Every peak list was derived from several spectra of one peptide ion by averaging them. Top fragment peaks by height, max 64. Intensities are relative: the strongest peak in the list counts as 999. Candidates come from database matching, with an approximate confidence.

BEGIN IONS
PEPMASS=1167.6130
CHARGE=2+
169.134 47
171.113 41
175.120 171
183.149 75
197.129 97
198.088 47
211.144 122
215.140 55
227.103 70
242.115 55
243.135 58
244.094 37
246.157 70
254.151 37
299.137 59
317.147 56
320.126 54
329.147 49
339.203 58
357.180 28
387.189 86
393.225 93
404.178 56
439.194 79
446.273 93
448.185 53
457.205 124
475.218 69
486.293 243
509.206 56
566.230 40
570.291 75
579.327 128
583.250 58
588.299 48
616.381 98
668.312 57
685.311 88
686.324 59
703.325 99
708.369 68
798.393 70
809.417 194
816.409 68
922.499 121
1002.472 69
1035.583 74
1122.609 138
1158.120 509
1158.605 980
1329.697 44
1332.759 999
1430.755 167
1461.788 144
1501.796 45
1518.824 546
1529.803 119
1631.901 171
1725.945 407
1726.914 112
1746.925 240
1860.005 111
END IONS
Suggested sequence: TSQSALDLGEPLSLITESVFAR
Match probability: 99%
Modifications: none
Molecular formula: C102H168N26O36
Theoretical neutral mass: 2333.2115 Da
Protein: 6-phosphogluconate dehydrogenase, decarboxylating (gnd, P00350)
Protein positions: 266-287
Order not shown by the fragments: T1-Q3, P11-L12, S18-V19
Annotated peaks:
int. LG 171.113
y1 175.120
int. PL-CO 183.149
int. IT-H2O 197.129
int. PL 211.144
int. IT 215.140
int. EP 227.103
y2 246.157
b3-H2O 299.137
b3 317.147
int. SALD 387.189
y3 393.225
b4 404.178
b5-H2O 457.205
b5 475.218
b6-H2O 570.291
y5 579.327
b6 588.299
b7-H2O 685.311
b7-H2O 13C 686.324
b7 703.325
y6 708.369
b8-H2O 798.393
y7 809.417
b8 816.409
y8 922.499
b10 1002.472
y9 1035.583
y10 1122.609
precursor-H2O++ 1158.605
y12 1332.759
y13 1461.788
y14-NH3 1501.796
y14 1518.824
y15 1631.901
y16 1746.925
y17 1860.005

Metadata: Organism: Escherichia coli. Frag. method: HCD.